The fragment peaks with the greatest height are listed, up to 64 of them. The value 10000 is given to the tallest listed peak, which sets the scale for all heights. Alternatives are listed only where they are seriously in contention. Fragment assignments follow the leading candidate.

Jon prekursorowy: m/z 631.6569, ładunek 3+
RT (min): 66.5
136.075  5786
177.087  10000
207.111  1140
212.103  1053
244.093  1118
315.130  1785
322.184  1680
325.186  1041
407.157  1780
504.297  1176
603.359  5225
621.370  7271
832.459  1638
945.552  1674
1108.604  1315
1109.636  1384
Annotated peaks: {"y2": 177.087, "b3": 322.184, "b6": 621.370, "b8": 832.459, "b9": 945.552, "b10": 1108.604, "b5-H2O": 504.297, "b6-H2O": 603.359, "PN internal": 212.103, "QD internal": 244.093, "QDA internal": 315.130, "PNL internal": 325.186, "imm. Y": 136.075}
Peptide: LAHVTVPNLYQDAFFSA
Certainty: 0.90
Molecular formula: C89H129N21O25
Calculated mass: 1891.9468 Da
Bonds covered: 6 of 16
Organism: Saccharomyces cerevisiae
Termini: one end was not made by the enzyme
Residues whose order the peaks leave open: L1-H3, V4-V6, P7-N8, Q11-F15, S16-A17

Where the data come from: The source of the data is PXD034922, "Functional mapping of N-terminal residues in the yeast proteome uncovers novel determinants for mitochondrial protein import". Sample: Saccharomyces cerevisiae. The study tests whether N-terminal acetyltransferases NatA, NatB and NatC bind translating ribosomes that make specific sets of proteins, especially mitochondrial precursors for NatC. Protein A-tagged catalytic subunits (Ard1p, Nat3p, Mak3p) were immunoprecipitated by selective translating ribosome affinity purification, with an untagged strain as control. Co-purified proteins were identified by label-free LC-MS/MS in two independent experiments. IgG affinity purification of protein A-tagged NAT subunits with ribosomes; overnight trypsin digestion; nanoLC C18 50 cm column, 98 min gradient; Q Exactive Plus, positive mode, Top20 data-dependent HCD. Recorded for this sample: strain: BY4741; material: cells; genotype: ARD1-protein A tagged; treatment: bait Ard1p (NatA); extract: IgG affinity purification of translating ribosomes (sel-TRAP). The digestion used trypsin. Method used for fragmentation: HCD.